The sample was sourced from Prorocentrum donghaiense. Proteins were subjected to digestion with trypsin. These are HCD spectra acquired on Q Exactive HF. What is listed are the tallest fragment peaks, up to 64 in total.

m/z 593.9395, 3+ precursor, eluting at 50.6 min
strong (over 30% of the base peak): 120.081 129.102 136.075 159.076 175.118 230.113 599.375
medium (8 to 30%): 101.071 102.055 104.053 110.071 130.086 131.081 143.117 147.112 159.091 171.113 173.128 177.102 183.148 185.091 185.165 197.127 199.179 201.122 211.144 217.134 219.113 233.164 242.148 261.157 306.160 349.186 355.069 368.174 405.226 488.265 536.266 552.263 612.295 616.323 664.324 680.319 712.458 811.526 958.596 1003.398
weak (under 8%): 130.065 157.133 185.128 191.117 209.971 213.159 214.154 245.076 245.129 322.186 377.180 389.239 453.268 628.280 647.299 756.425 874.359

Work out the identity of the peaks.
y1 175.118; y2 306.160; y3 405.226; y4 536.266; y5 664.324; b3 368.174; b5 612.295; b7 874.359; b8 1003.398; y5-NH3 647.299; imm(Q) 101.071; imm(E) 102.055; imm(M) 104.053; imm(H) 110.071

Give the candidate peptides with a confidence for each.
* MVHMLM(ox)DELQMVMR	probable